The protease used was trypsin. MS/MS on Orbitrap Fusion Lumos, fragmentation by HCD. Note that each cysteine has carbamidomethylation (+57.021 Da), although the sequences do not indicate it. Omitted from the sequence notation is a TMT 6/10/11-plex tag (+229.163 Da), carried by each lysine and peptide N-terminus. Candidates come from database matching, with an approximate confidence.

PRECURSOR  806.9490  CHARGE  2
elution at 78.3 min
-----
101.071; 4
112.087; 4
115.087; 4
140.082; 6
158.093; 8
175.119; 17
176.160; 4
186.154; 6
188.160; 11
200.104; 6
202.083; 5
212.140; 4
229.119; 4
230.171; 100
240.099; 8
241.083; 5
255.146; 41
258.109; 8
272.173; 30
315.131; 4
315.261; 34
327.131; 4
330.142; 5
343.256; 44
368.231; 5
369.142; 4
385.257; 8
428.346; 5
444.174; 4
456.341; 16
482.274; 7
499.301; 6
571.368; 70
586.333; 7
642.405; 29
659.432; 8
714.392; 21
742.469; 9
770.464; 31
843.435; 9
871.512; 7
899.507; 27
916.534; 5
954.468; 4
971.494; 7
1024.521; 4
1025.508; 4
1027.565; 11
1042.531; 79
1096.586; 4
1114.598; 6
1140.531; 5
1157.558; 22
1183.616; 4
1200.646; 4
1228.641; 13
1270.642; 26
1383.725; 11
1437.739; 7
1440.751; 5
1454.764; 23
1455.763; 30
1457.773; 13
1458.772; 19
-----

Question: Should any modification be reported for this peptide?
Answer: No, nothing to report.

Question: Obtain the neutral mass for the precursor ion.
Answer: A neutral mass of 1611.883 Da follows from (m/z − 1.00728) × 2.

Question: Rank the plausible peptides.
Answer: LLDAQEQSNLPR [near certain]

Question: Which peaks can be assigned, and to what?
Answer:
ion	m/z
y1+	175.119
y2+	272.173
y3+	385.257
y4+	499.301
y5+	586.333
y6+	714.392
y7+	843.435
y8+	971.494
y9+	1042.531
y10+	1157.558
y11+	1270.642
b1+	343.256
b2+	456.341
b3+	571.368
b4+	642.405
b5+	770.464
b6+	899.507
b7+	1027.565
b8+	1114.598
b9+	1228.641
y1-NH3+	158.093
y2-NH3+	255.146
y3-NH3+	368.231
y4-NH3+	482.274
y8-NH3+	954.468
y9-H2O+	1024.521
y9-NH3+	1025.508
y10-NH3+	1140.531
b8-H2O+	1096.586
a1+	315.261
a2+	428.346
a5+	742.469
a6+	871.512
a9+	1200.646
int(AQ)	200.104
int(SN)	202.083
int(LD)	229.119
int(QE-H2O)	240.099
int(QE)	258.109
int(DAQ)	315.131
int(QSN)	330.142
int(DAQE)	444.174
immonium Q	101.071
immonium R-NH3	112.087
intact tag	230.171

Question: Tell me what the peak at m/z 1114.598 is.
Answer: The ion b8+ accounts for m/z 1114.598: the first 8 residues (LLDAQEQS), charge 1+.

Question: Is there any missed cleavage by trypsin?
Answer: No site was missed.

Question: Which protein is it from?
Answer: Recombinase RmuC (Dhaf_3231, B8G1J7), residues 278 to 289.

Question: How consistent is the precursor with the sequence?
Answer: A theoretical m/z of 806.9464 puts the error at +3.2 ppm.